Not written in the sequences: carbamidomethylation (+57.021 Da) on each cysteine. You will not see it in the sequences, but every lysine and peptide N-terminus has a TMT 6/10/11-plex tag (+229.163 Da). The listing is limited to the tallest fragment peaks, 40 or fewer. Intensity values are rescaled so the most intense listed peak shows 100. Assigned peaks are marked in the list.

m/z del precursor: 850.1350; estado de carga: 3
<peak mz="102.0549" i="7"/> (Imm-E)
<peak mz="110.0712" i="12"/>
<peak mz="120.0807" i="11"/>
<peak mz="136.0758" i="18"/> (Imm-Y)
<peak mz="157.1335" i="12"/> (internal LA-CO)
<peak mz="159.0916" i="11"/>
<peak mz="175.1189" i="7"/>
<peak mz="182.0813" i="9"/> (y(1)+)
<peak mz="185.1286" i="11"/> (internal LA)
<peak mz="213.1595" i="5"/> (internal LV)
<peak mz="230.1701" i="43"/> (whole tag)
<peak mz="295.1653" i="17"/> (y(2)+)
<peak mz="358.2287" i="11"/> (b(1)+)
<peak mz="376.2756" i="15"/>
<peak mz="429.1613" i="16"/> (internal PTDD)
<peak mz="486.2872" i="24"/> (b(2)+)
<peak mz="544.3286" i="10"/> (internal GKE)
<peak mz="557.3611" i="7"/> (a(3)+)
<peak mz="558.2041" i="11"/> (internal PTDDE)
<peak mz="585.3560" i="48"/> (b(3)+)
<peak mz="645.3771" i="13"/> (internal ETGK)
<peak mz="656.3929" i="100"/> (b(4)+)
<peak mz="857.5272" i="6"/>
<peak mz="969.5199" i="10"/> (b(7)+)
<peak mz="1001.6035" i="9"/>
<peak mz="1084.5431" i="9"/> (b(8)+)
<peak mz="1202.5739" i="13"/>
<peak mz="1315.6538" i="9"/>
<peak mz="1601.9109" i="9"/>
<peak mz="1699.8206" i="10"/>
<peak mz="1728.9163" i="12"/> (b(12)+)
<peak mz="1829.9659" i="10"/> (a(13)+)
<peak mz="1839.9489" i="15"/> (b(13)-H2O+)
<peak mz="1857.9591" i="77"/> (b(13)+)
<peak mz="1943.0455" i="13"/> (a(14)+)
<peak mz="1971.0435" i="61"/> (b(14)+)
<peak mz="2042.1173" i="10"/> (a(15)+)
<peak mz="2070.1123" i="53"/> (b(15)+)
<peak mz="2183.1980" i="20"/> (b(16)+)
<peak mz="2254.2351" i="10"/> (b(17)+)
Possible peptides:
1. QQVAPTDDETGKELVLALY, probability 99%
Mods: only the fixed ones | Monoisotopic mass: 2547.3838 Da | Error: -0.2 ppm | Intensity explained: 86% | Organism: Homo sapiens | Observed mass: 2547.383 Da | Specificity: one end was not made by the enzyme

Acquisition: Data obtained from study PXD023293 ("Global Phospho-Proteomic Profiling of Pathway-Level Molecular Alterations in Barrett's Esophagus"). Biological source: Homo sapiens. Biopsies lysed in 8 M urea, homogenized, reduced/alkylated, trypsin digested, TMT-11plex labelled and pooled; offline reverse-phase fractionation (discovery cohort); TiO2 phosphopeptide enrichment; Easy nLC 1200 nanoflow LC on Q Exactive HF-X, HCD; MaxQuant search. Sample conditions: material: esophageal biopsy; multiplexed: Barrett's esophagus, paired adjacent normal and non-Barrett's control biopsies. Proteins were digested with trypsin. The instrument used was Q Exactive HF-X. These are deconvoluted peaks, so an ion of higher charge, the precursor included, can appear at its 1+ m/z.